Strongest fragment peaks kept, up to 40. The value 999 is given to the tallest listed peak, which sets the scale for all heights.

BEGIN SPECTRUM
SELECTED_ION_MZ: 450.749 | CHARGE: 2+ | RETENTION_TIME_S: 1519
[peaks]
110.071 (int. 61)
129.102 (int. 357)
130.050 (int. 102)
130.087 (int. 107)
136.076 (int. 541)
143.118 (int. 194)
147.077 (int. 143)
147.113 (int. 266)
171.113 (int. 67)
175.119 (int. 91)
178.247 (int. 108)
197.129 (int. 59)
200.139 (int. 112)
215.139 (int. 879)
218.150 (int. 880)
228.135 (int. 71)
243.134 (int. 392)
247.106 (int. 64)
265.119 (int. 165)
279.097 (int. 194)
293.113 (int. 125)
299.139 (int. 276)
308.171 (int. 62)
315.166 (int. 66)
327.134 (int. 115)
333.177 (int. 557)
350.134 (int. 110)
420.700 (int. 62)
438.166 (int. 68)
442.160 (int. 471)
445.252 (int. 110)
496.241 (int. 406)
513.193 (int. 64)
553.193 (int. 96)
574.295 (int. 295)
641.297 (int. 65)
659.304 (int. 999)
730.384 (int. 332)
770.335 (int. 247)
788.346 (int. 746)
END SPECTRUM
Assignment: GLGVEVNGR
Certainty: fairly confident
Competing matches: none found
Modified residues: none | Elemental formula: C37H65N13O13 | Monoisotopic mass: 899.4825 Da | Bonds covered: 5 of 8 | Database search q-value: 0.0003 | Observed mass: 899.483 Da
Matched peaks:
175.12 → y1
445.25 → y4
574.30 → y5
730.38 → y7
171.11 → b2
228.14 → b3
143.12 → a2
200.14 → a3
Another precursor seems to contribute: IEYYDAK (2+, m/z 451.22): y1 147.11, y2 218.15, b2 243.13, y3 333.18, y4 496.24, y5 659.30, y6 788.35

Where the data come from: The sample was taken from Moorella thermoacetica ATCC 39073. Experimental condition: strain: ATCC 39073. Protease used: trypsin. Data were collected with HCD fragmentation on Orbitrap Fusion Lumos.